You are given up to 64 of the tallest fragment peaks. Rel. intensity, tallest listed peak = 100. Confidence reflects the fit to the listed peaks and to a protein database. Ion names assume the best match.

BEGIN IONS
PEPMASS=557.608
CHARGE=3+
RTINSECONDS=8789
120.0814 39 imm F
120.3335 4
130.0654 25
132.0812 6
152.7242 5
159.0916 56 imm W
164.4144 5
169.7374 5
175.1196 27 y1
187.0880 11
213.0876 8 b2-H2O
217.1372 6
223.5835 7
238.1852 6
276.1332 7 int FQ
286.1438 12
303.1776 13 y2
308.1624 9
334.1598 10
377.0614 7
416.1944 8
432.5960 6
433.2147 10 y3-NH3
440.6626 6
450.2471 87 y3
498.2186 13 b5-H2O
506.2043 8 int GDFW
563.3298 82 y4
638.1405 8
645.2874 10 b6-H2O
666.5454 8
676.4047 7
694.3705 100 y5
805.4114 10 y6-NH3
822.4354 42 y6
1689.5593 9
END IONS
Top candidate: ETIGDFWQMIFQR (confidence 99%)
Mods: none | Molecular formula: C77H111N19O21S | Intensity explained: 75% | Cleavages seen: 6 of 12 | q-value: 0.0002 | Measured neutral mass: 1669.802 Da

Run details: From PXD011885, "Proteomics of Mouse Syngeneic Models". Sample origin: Mus musculus. Conditions of this sample: strain: A20; tumor type: B cell lymphoma; extract: membrane-enriched fraction. Proteolytic enzyme: trypsin. MS2 spectra: HCD, acquired on Q Exactive.